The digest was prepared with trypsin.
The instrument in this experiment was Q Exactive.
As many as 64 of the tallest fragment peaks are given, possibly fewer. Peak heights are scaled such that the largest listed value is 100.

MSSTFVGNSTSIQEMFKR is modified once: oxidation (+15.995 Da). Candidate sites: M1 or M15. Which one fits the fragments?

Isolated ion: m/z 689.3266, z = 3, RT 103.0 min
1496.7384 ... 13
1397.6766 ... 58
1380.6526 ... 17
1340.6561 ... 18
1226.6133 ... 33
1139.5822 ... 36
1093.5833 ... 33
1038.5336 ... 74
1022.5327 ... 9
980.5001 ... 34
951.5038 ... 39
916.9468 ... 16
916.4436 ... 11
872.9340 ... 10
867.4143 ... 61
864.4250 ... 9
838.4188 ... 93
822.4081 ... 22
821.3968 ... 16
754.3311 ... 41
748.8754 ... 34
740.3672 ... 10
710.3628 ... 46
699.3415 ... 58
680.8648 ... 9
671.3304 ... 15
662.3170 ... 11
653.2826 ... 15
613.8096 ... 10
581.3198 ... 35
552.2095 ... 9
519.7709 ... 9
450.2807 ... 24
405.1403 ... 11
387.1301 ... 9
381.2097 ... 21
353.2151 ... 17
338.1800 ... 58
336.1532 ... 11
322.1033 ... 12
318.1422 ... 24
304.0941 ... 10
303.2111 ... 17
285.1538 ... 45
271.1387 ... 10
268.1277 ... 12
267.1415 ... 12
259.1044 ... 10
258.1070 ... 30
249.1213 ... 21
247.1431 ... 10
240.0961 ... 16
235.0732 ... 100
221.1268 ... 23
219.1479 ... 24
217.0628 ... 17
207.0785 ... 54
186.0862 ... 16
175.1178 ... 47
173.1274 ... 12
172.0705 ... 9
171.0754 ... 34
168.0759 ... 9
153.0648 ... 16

Localization to M1 is in line with b2+ at 235.0732, y6+ at 838.4188 and y8+ at 1038.5336; localization to M15 is not. The site of modification is M1; the peptide is M(ox)SSTFVGNSTSIQEMFKR.

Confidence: 99%
Matched peaks:
171.0754 b2-CH4SO+
172.0705 GN internal
175.1178 y1+
207.0785 a2+
217.0628 b2-H2O+
219.1479 FV-CO internal
221.1268 TF-CO internal
235.0732 b2+
247.1431 FV internal
249.1213 TF internal
258.1070 b3-CH4SO+
259.1044 GNS internal
271.1387 VGN internal
303.2111 y2+
304.0941 b3-H2O+
318.1422 STF-H2O internal
322.1033 b3+
336.1532 STF internal
405.1403 b4-H2O+
450.2807 y3+
519.7709 y8++
552.2095 b5-H2O+
581.3198 y4+
613.8096 y10++
662.3170 y11-NH3++
699.3415 y12++
710.3628 y5+
740.3672 y13-NH3++
748.8754 y13++
821.3968 y6-NH3+
822.4081 y14++
838.4188 y6+
864.4250 y15-NH3++
872.9340 y15++
916.4436 y16++
916.9468 y16++ 13C
951.5038 y7+
1038.5336 y8+
1139.5822 y9+
1226.6133 y10+
1340.6561 y11+
1380.6526 y12-NH3+
1397.6766 y12+
1496.7384 y13+